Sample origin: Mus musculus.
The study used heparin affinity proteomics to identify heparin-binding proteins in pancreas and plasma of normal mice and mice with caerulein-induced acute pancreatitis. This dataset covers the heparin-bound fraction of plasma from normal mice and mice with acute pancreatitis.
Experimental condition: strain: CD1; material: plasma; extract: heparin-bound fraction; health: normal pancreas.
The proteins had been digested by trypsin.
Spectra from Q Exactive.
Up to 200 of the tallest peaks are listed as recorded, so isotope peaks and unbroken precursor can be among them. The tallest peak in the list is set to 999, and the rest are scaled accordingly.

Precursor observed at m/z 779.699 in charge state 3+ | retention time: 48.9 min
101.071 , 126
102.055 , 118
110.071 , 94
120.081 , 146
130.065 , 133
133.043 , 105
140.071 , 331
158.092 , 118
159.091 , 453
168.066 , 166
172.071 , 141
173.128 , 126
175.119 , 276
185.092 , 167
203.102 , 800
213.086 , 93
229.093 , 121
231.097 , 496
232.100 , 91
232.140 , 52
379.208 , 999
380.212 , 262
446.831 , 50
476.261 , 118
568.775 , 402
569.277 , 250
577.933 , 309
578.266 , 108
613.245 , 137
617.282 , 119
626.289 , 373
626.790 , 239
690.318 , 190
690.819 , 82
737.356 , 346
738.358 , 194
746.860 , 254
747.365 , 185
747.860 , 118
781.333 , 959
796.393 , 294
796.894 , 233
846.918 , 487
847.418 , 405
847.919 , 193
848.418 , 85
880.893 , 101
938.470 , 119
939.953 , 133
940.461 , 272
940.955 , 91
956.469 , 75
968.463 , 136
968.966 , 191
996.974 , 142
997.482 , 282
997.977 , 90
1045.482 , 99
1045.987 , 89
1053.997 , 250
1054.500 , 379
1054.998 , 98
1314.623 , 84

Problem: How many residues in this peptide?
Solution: 21 residues.

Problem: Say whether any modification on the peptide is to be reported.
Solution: Yes, it is modified: deamidation on N11.

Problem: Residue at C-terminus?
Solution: That is arginine (R).

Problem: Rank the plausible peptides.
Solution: TENGGWTVIQN[Deamidated]RQDGSVDFGR
ID confidence: very likely
Other possibilities: TENGGWTVIQNRQ[Deamidated]DGSVDFGR [long shot]
The site of the modification is ambiguous.

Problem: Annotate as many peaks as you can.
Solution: [(175.119, "y1"), (232.140, "y2"), (379.208, "y3"), (737.356, "y7"), (568.775, "y10++"), (626.289, "y11++"), (690.318, "y12++"), (746.860, "y13++"), (796.393, "y14++"), (846.918, "y15++"), (939.953, "y16++"), (968.463, "y17++"), (996.974, "y18++"), (1053.997, "y19++"), (231.097, "b2"), (158.092, "y1-NH3"), (617.282, "y11-H2O++"), (1045.482, "y19-NH3++"), (213.086, "b2-H2O"), (203.102, "a2"), (172.071, "int(NG)"), (229.093, "int(NGG)"), (101.071, "immonium Q"), (102.055, "immonium E"), (120.081, "immonium F"), (159.091, "immonium W"), (232.100, "b2 13C"), (380.212, "y3 13C"), (569.277, "y10++ 13C"), (626.790, "y11++ 13C"), (690.819, "y12++ 13C"), (738.358, "y7 13C"), (747.365, "y13++ 13C"), (747.860, "y13++ 13C2"), (796.894, "y14++ 13C"), (847.418, "y15++ 13C"), (847.919, "y15++ 13C2"), (848.418, "y15++ 13C3"), (940.461, "y16++ 13C"), (940.955, "y16++ 13C2"), (968.966, "y17++ 13C"), (997.482, "y18++ 13C"), (997.977, "y18++ 13C2"), (1045.987, "y19-NH3++ 13C"), (1054.500, "y19++ 13C"), (1054.998, "y19++ 13C2")]

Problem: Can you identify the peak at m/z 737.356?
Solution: The peak at m/z 737.356 is y7: the last 7 residues (GSVDFGR), charge 1+.

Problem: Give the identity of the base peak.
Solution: The identity of the m/z 379.208 peak is y3: the last 3 residues (FGR), charge 1+.

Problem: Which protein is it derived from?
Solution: Fibrinogen beta chain (Fgb, Q8K0E8), residues 264 to 284.

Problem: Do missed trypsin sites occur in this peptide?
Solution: 1; cleavage was missed after R12.